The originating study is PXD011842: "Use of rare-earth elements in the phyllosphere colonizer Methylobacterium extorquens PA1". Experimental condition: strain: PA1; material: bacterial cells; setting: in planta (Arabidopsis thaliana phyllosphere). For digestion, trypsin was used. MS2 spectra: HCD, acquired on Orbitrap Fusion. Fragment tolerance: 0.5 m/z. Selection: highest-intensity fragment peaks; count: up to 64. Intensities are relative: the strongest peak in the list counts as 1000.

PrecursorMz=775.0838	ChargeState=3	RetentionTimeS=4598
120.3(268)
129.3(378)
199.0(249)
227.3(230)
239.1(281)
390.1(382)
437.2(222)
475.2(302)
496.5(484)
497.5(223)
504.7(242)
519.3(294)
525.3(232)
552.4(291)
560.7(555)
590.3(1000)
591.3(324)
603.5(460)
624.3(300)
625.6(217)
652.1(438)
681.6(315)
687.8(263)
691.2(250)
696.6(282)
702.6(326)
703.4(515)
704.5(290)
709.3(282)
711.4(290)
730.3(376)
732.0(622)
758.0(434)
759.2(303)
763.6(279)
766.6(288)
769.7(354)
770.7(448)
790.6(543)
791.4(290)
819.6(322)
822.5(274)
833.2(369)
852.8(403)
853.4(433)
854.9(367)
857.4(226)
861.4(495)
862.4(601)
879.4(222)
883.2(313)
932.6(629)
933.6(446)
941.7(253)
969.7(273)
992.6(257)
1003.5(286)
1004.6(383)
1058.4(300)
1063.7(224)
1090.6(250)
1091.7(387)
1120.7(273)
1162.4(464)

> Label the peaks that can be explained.
| m/z | ion |
|---|---|
| 390.1 | y4 |
| 519.3 | y5 |
| 560.7 | b13^2 |
| 590.3 | y6 |
| 591.3 | y6 M+1 |
| 696.6 | b16^2 |
| 703.4 | y7 |
| 704.5 | y7 M+1 |
| 732.0 | b17^2 |
| 790.6 | y8 |
| 791.4 | y8 M+1 |
| 822.5 | b9 |
| 861.4 | y9 |
| 879.4 | b10 |
| 932.6 | y10 |
| 933.6 | y10 M+1 |
| 992.6 | b11 |
| 1003.5 | y11 |
| 1063.7 | b12 |
| 1090.6 | y12 |
| 1120.7 | b13 |

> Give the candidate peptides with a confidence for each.
#1 TGTVHVVGAGLAGLSAAASLAEAGSR (0.99)